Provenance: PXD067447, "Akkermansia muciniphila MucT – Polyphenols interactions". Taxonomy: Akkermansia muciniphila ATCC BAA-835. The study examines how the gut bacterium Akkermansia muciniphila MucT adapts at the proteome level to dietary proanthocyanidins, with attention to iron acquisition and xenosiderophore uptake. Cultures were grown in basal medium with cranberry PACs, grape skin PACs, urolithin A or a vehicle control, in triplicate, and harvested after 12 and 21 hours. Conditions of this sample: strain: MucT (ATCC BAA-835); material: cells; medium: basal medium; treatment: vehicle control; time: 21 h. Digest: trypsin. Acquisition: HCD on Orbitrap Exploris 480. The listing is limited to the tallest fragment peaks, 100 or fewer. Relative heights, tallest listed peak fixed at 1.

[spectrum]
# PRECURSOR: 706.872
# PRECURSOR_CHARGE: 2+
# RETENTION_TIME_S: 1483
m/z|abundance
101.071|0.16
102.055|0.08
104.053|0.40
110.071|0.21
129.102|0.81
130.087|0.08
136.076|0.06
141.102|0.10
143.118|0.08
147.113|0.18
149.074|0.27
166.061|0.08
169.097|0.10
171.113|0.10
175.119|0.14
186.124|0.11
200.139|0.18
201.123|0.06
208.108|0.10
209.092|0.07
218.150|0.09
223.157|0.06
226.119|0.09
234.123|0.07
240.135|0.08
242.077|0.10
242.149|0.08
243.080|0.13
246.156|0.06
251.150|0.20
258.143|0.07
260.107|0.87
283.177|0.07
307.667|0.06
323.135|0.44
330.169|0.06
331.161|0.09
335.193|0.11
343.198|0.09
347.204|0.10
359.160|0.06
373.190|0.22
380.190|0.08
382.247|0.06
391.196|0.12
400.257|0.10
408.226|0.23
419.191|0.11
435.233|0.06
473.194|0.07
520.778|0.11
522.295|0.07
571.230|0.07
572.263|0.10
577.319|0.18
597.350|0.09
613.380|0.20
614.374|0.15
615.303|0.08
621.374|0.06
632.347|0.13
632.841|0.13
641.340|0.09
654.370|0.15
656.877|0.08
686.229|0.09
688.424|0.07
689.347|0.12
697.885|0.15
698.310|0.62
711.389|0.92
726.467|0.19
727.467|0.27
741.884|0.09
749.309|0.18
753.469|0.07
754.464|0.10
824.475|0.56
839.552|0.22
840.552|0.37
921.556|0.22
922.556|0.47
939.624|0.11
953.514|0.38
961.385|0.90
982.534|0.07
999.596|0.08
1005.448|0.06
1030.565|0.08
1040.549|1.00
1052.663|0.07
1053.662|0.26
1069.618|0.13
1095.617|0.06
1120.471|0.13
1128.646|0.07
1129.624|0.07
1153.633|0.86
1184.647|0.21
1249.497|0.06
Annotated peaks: 175.119 = y1 +R | 246.156 = y2 +A | 347.204 = y3 +T | 597.350 = y5 +HL | 654.370 = y6 +G | 711.389 = y7 +G | 824.475 = y8 +I | 953.514 = y9 +E | 1040.549 = y10 +S | 520.778 = y10++ | 1153.633 = y11 +L | 577.319 = y11++ | 260.107 = b2 +MQ | 373.190 = b3 +L | 632.347 = y12-H2O++ | 632.841 = y12-NH3++ | 243.080 = b2-NH3 | 330.169 = internal LSE | 101.071 = imm Q | 102.055 = imm E | 104.053 = imm M | 110.071 = imm H
Putative peptide: MQLSEIGGHLTAR
Match confidence: 0.99
Formula: C59H101N19O19S; Bonds covered: 10 of 12; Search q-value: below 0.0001; From protein: Aminotransferase class I and II (Amuc_1487, B2UL36); Organism: Akkermansia muciniphila
Probable co-eluting peptide: DSGVNVIIGVRPGK, charge 2, m/z 705.91; its peaks: 147.113 = y1 | 359.160 = b4 | 613.380 = y6 | 726.467 = y7 | 839.552 = y8 | 1052.663 = y10